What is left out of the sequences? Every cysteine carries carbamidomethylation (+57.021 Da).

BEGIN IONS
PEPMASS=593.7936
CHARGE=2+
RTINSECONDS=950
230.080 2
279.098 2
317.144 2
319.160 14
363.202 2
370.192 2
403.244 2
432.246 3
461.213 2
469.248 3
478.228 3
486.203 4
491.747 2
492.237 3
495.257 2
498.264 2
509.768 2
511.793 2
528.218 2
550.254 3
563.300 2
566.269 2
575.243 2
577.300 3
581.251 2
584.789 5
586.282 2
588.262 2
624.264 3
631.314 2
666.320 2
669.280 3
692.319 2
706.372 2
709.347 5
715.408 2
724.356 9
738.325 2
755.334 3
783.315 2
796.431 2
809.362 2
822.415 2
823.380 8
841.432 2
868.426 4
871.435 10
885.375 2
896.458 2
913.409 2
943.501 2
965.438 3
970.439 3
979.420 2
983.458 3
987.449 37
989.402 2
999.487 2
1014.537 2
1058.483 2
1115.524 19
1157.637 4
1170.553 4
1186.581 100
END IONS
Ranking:
1) AKYDNYIN(+0.98)GK [0.95]
Calculated mass: 1185.5666 Da
Share of listed intensity explained: 31%
Cleavages seen: 7 of 9
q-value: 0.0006
Protein: Aldehyde dehydrogenase (SAMN05444388_11013, A0A1M5SI97)
Taxon: Flavobacterium johnsoniae
Precursor neutral mass: 1185.573 Da
Peak annotations: 319.160 = y3, 363.202 = b3, 432.246 = y4, 478.228 = b4, 575.243 = b5-NH3, 584.789 = p-H2O(2+), 692.319 = y6-NH3, 709.347 = y6, 755.334 = b6, 868.426 = b7, 965.438 = b8-H2O, 983.458 = b8, 987.449 = y8, 1115.524 = y9

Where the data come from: Material from Flavobacterium johnsoniae was analysed. Enzyme: trypsin. Measurements were performed with timsTOF Pro as the instrument.